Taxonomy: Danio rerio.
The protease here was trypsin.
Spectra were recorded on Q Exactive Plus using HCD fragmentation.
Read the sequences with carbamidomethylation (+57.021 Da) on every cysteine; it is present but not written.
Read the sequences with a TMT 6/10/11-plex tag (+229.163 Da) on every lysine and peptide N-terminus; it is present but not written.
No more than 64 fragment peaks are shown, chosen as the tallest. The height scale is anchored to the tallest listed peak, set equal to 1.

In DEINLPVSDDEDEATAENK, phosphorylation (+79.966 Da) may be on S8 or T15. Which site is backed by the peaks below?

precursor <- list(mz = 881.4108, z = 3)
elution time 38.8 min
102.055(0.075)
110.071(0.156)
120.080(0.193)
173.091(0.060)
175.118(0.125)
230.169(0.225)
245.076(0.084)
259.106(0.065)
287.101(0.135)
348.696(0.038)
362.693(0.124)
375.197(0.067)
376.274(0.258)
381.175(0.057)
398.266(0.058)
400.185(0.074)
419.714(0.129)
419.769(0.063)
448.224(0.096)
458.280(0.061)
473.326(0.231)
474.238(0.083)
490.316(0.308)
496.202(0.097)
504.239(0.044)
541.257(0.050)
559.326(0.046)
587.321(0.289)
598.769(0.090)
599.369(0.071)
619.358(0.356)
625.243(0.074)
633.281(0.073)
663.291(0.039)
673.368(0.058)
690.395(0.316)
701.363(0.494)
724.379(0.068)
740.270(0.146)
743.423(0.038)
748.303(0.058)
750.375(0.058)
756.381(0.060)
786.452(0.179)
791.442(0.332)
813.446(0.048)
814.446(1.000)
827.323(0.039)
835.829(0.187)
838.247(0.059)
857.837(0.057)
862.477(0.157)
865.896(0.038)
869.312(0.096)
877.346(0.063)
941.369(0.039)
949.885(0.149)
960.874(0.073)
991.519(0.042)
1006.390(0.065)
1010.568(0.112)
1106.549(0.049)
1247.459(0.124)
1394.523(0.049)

The modification is on S8: DEINLPVS(ph)DDEDEATAENK. A fit to y5 at 791.442, y6 at 862.477 and y8 at 1106.549 is obtained with S8 and not with T15.

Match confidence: very high
Labelled peaks: y1 +K 376.274, y2 +N 490.316, y3 +E 619.358, y4 +A 690.395, y5 +T 791.442, y6 +A 862.477, y7 +E 991.519, y8 +D 1106.549, b2 +DE 474.238, b3 +I 587.321, b4 +N 701.363, b5 +L 814.446, b7 +PV 1010.568, y4-NH3 673.368, y13-NH3++ 857.837, y14-H3PO4++ 865.896, a3 559.326, a5 786.452, AT internal 173.091, DE internal 245.076, imm(E) 102.055, tag ion 230.169